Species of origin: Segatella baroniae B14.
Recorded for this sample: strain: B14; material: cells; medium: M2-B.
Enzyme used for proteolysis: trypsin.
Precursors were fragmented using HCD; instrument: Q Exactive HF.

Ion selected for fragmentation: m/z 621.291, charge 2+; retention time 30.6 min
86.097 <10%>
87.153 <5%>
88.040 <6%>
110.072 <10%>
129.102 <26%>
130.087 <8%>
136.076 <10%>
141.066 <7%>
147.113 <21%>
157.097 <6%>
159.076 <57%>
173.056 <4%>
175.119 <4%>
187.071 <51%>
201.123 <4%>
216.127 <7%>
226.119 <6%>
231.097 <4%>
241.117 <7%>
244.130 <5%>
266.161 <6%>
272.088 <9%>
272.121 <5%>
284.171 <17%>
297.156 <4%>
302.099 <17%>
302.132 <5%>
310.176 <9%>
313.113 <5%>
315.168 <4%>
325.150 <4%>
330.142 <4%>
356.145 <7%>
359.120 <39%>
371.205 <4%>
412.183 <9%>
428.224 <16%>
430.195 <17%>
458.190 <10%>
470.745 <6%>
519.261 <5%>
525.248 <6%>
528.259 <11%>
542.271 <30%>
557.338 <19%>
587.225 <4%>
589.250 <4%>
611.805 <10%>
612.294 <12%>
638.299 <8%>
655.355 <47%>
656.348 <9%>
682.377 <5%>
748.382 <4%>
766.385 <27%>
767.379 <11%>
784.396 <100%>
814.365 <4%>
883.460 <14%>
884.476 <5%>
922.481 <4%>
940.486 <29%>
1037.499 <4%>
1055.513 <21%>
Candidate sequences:
1) DADGVELNGSHK	very strong, 99%
PTMs: none; Molecular formula: C50H80N16O21; Share of listed intensity explained: 78%; From protein: DNA-directed RNA polymerase subunit beta' (rpoC, D8E067); Location: 153-164; Species: Segatella baroniae; Stretches of unproven order: D1-A2
Fragment annotation:
| m/z | ion |
|---|---|
| 86.097 | immonium L/I |
| 88.040 | a1 |
| 110.072 | immonium H |
| 129.102 | y1-H2O |
| 130.087 | y1-NH3 |
| 147.113 | y1 |
| 157.097 | internal-GV |
| 159.076 | a2 |
| 173.056 | internal-DG |
| 187.071 | b2 |
| 266.161 | y2-H2O |
| 284.171 | y2 |
| 302.099 | b3 |
| 359.120 | b4 |
| 371.205 | y3 |
| 428.224 | y4 |
| 430.195 | a5 |
| 458.190 | b5 |
| 470.745 | y9^2 |
| 519.261 | y10-H2O^2 |
| 525.248 | y5-NH3 |
| 528.259 | y10^2 |
| 542.271 | y5 |
| 587.225 | b6 |
| 612.294 | parent-H2O^2 |
| 655.355 | y6 |
| 766.385 | y7-H2O |
| 767.379 | y7-NH3 |
| 784.396 | y7 |
| 814.365 | b8 |
| 883.460 | y8 |
| 922.481 | y9-H2O |
| 940.486 | y9 |
| 1037.499 | y10-H2O |
| 1055.513 | y10 |